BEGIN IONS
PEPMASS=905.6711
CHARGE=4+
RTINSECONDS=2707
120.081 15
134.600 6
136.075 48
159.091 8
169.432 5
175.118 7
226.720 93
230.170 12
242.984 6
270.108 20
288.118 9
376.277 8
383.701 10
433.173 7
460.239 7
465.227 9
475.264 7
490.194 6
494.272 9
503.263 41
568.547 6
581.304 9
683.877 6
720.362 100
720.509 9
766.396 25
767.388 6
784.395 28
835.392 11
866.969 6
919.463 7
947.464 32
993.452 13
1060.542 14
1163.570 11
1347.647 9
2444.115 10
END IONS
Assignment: [TMT6plex]-SGEPPSYLTGEFPGDYGWDTAGLSADPETFAR - strong, 90%
Formula: C160[13C]4H232N37[15N]O55; Calculated mass: 3618.6630 Da; Error: -2.1 ppm; Share of listed intensity explained: 71%; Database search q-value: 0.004; Termini: one end was not made by the enzyme
Explained peaks: y6 (720.362), imm Y (136.075), b3 (503.263), b7 (947.464), b6 (784.395), b6-H2O (766.396), internal PGD (270.108), imm F (120.081), b8 (1060.542), y9 (993.452), cleaved tag (230.170), y7 (835.392), y11 (1163.570), y4 (494.272), internal SYLT (465.227), b11 (1347.647), internal TGE (288.118), imm W (159.091), a3 (475.264), a7 (919.463), y1 (175.118), internal PGDY (433.173), b6-H2O+i (767.388), internal PGDYG (490.194)

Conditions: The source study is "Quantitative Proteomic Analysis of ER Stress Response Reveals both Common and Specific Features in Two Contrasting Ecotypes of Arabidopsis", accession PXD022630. Source species: Arabidopsis thaliana. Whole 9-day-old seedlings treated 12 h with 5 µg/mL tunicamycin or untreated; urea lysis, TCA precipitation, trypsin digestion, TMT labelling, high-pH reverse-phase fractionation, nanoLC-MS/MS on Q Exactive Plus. The sample: material: whole seedlings. The peptides result from digestion with trypsin. Fragmentation technique: HCD.